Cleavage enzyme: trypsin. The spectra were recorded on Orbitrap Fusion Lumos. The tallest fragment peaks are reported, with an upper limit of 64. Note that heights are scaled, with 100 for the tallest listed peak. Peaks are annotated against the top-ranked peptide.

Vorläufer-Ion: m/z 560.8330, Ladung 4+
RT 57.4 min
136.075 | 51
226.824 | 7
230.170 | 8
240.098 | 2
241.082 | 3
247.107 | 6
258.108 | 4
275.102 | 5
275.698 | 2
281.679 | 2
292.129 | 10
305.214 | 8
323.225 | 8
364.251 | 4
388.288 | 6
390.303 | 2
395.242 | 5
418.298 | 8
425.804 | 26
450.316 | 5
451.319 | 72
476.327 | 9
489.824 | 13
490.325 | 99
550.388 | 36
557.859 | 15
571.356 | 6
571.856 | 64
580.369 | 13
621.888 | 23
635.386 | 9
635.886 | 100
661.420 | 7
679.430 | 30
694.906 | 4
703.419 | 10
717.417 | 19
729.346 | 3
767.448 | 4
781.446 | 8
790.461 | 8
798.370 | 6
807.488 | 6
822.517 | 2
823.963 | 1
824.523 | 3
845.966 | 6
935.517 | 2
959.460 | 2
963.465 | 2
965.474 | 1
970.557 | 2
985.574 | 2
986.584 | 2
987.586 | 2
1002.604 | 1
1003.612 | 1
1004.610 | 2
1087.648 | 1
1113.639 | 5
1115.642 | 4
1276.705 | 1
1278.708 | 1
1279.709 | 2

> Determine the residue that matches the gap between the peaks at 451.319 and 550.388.
Subtraction gives 99.069, which matches the residue mass of valine (V) (99.068).

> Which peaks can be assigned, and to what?
y1 451.32
y2 550.39
y2 2+ 275.70
y3 679.43
y4 807.49
y5 970.56
b1 418.30
b2 2+ 425.80
b3 2+ 490.33
b4 2+ 571.86
b5 2+ 635.89
b6 2+ 717.42
b7 2+ 781.45
b8 2+ 845.97
y3-H2O 661.42
y4-NH3 790.46
y4-H2O 2+ 395.24
a1 390.30
int QE-H2O 240.10
int QE 258.11
int YQ 292.13
imm Y 136.08
whole tag 305.21

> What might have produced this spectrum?
[+304.2071]-LK[+304.2071]EYQYQEVK[+304.2071] - firm

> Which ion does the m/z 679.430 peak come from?
m/z 679.430 is assigned as y3, that is, the last 3 residues (EVK), charge 1+.

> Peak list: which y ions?
y1, y2, y3, y4 and y5.